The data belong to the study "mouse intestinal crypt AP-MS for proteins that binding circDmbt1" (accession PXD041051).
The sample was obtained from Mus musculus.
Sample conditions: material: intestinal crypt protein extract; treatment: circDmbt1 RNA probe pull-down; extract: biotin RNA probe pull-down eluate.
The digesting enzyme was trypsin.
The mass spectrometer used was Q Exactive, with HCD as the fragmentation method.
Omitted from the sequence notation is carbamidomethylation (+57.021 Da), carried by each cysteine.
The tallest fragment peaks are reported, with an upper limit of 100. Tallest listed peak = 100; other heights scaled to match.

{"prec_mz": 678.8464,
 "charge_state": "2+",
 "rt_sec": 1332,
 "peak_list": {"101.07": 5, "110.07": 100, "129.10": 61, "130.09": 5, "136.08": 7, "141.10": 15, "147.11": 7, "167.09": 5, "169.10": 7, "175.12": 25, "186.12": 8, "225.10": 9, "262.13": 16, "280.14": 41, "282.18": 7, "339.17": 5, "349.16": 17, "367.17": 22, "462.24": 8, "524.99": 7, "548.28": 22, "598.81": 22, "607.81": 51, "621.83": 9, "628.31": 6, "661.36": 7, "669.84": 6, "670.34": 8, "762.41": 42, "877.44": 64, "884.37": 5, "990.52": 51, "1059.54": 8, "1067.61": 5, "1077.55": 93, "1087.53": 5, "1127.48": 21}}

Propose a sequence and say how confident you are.
AAHSIDTLGSASAR (prob. 0.99)

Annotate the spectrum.
H immonium at 110.07, y1 at 175.12, int. HS at 225.10, b3-H2O at 262.13, b3 at 280.14, a4 at 339.17, b4-H2O at 349.16, b4 at 367.17, b5-H2O at 462.24, y6 at 548.28, y12-H2O(2+) at 598.81, y12(2+) at 607.81, y7 at 661.36, p-H2O(2+) at 669.84, p-H2O(2+) iso1 at 670.34, y8 at 762.41, y9 at 877.44, y10 at 990.52, y11-H2O at 1059.54, y11 at 1077.55

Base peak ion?
The ion H immonium accounts for m/z 110.07: the immonium ion of histidine.